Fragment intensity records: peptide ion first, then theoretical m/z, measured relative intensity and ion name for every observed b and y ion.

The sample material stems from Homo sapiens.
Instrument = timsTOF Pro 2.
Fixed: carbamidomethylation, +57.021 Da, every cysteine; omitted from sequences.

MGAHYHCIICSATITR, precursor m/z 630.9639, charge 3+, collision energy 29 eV
747.863,999 y12++
485.705,899 b8++
349.147,817 b6++
404.703,518 y7++
542.247,514 b9++
921.482,464 y8
970.402,452 b8
648.367,440 y6
808.398,402 y7
429.163,381 b7++
597.802,377 y10++
857.318,352 b7
490.298,332 y4
397.165,328 b4
1083.486,323 b9
560.229,278 b5
751.820,261 b13++
561.336,257 y5
880.422,216 y15++
1034.566,158 y9

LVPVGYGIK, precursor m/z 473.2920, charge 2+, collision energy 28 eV
733.424,999 y7
537.303,961 y5
480.282,566 y4
317.218,476 y3
636.372,357 y6
686.387,338 b7
832.493,181 y8

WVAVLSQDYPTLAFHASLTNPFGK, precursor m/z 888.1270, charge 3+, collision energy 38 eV
569.345,999 b5
1047.518,937 y19++
357.192,856 b3
456.261,812 b4
1189.113,794 y22++
1104.060,696 y20++
864.941,687 b15++
882.459,633 y16++
863.462,187 y8